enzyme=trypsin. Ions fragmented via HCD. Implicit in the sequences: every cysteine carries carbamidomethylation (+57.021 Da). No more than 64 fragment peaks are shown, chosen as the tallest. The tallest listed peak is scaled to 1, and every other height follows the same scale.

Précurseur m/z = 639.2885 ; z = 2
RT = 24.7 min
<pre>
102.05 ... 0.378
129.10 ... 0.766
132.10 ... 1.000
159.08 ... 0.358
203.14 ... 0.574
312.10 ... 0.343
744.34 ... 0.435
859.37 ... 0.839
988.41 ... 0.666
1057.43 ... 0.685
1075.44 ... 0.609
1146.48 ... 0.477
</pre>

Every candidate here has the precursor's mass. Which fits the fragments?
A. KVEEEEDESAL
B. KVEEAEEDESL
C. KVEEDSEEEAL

Candidate A: KVEEEEDESAL. b and y ions that find a matching peak: 7 for A, 2 for B and 4 for C.

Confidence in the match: confident, 99%
Ion assignments: imm. E at 102.05, y1 at 132.10, int SA at 159.08, y2 at 203.14, b6 at 744.34, b7 at 859.37, b8 at 988.41, b9-H2O at 1057.43, b9 at 1075.44, b10 at 1146.48